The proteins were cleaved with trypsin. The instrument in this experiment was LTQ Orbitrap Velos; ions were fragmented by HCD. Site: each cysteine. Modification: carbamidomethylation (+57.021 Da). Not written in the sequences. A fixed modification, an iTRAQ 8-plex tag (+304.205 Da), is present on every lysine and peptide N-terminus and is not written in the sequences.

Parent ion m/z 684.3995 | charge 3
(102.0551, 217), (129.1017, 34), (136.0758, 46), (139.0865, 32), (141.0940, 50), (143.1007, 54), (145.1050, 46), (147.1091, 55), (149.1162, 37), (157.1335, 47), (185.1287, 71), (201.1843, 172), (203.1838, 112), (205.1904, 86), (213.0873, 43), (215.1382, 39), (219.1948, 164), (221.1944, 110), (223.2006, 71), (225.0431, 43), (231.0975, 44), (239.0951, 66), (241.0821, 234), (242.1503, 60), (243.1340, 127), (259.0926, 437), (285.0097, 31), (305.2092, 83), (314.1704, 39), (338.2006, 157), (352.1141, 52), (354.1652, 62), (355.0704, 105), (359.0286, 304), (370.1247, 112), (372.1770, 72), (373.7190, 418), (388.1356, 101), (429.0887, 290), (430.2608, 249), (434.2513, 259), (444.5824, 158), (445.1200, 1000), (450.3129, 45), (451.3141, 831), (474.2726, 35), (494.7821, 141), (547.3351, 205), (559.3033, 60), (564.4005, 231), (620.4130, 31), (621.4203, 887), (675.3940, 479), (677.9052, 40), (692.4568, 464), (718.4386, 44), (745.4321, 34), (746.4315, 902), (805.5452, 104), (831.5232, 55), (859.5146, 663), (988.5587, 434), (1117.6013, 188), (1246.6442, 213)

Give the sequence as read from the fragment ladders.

Precursor m/z 684.3995 at 3+ works out to 2050.177 Da neutral mass.

y ladder, starting at 19.018 for water plus a proton, read from the C-terminus:
y1 451.3141: +432.2963 = K(+304.21)
y2 564.4005: +113.0864 = L/I
y3 621.4203: +57.0198 = G
y4 692.4568: +71.0365 = A
y5 805.5452: +113.0884 = L/I
Going from the last y ion to the whole peptide (MH+): 1245.64 = residues not identified by this step

b series (read from the N-terminus; start 1.007, a proton):
b1 434.2513: +433.2440 = E with the terminal +304.21
b2 547.3351: +113.0838 = L/I
b3 675.3940: +128.0589 = Q
b4 746.4315: +71.0375 = A
b5 859.5146: +113.0831 = L/I
b6 988.5587: +129.0441 = E
b7 1117.6013: +129.0426 = E
b8 1246.6442: +129.0429 = E

The matched sequence, ELQALEEELAGLK, has a theoretical mass of 2050.177 Da. The ladders do not distinguish L from I.

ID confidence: confident, 99%
Fragment assignments:
mz,ion
102.0551,imm. E
157.1335,internal AL-CO
185.1287,internal AL
215.1382,internal LE-CO
231.0975,internal EE-CO
241.0821,internal EE-H2O
242.1503,internal LQ
243.1340,internal LE
259.0926,internal EE
305.2092,whole tag
314.1704,internal ALE
354.1652,internal LEE-H2O
370.1247,internal EEE-H2O
372.1770,internal LEE
388.1356,internal EEE
434.2513,b1
451.3141,y1
547.3351,b2
564.4005,y2
621.4203,y3
675.3940,b3
692.4568,y4
718.4386,a4
746.4315,b4
805.5452,y5
831.5232,a5
859.5146,b5
988.5587,b6
1117.6013,b7
1246.6442,b8